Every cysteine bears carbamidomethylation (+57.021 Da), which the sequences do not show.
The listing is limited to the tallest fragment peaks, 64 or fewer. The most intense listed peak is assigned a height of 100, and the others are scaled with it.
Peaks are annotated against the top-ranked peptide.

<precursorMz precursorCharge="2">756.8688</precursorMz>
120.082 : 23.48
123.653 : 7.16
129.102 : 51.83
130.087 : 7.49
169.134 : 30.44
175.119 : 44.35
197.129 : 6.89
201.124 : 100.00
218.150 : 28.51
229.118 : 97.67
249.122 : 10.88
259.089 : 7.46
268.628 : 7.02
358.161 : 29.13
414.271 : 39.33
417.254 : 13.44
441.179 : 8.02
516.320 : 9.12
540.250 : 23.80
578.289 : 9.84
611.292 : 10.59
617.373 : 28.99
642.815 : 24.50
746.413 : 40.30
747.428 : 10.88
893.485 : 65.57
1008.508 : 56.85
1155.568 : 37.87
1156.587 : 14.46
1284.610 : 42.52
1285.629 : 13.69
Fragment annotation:
175.119,y1
417.254,y3
516.320,y4
617.373,y5
746.413,y6
893.485,y7
1008.508,y8
1155.568,y9
578.289,y9++
1284.610,y10
642.815,y10++
229.118,b2
358.161,b3
201.124,a2
120.082,immonium F
Proposed peptide: VEEFDFETVNKR
Match probability: 0.99
Also possible: none close
Formula: C67H101N17O23 | Theoretical neutral mass: 1511.7256 Da | Precursor mass error: -1.7 ppm | Protein's organism: Paracoccus denitrificans | Observed mass: 1511.723 Da | Order taken from the database: V1-E2, N10-K11

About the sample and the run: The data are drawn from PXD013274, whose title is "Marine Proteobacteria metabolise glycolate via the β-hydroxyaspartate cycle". The sample is from Paracoccus denitrificans PD1222. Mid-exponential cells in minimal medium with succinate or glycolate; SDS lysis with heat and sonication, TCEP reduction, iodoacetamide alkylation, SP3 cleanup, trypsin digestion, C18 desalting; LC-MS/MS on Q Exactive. Sample conditions: strain: PD1222; material: cells; time: mid-exponential phase; extract: SDS lysate, tryptic peptides (SP3). For digestion, trypsin was used. Acquired on Q Exactive.